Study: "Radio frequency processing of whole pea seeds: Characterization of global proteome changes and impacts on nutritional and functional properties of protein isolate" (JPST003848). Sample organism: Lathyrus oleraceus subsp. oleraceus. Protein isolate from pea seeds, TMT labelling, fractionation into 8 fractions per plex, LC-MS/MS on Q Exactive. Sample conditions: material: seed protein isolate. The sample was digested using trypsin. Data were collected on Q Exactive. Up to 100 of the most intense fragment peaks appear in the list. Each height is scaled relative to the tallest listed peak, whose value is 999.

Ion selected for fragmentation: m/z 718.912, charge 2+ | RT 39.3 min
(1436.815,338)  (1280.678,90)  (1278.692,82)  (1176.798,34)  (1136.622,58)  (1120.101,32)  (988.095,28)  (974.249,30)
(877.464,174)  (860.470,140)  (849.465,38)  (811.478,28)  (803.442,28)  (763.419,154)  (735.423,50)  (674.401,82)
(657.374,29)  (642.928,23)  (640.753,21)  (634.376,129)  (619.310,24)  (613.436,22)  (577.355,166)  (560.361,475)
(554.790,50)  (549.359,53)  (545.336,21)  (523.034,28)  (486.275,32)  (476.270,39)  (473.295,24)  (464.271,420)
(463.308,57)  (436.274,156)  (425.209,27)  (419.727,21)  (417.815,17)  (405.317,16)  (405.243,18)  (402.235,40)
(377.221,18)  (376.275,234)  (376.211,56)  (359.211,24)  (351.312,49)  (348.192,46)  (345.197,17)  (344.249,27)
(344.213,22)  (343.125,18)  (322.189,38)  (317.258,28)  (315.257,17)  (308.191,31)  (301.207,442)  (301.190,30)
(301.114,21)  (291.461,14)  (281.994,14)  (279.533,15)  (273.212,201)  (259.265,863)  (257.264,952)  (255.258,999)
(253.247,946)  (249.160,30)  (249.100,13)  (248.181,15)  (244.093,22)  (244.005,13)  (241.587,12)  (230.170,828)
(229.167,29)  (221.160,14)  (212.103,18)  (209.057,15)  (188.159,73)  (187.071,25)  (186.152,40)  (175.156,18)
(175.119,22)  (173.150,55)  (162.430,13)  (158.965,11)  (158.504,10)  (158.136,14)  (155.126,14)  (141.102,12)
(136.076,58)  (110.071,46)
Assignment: [TMT6plex]-AYLGENPSK[TMT6plex]
How sure: 0.99
Alternative assignments: none in contention
Elemental formula: C59[13C]8H107N13[15N]2O19; Matched intensity: 44%; Cleavages seen: 8 of 8; Protein: Alpha-mannosidase (KIW84_033128, A0A9D4XW30); Position in protein: 542-550; Protein's organism: Pisum sativum; Neutral mass: 1435.809 Da
Peaks accounted for: y1 376.275, y2 463.308, y3 560.361, y4 674.401, y5 803.442, y6 860.470, y8 1136.622, b1 301.207, b2 464.271, b3 577.355, b4 634.376, b5 763.419, b6 877.464, y4-NH3 657.374, a1 273.212, a2 436.274, a3 549.359, a5 735.423, a6 849.465, precursor 1436.815, internal GEN 301.114, immonium Y 136.076, intact tag 230.170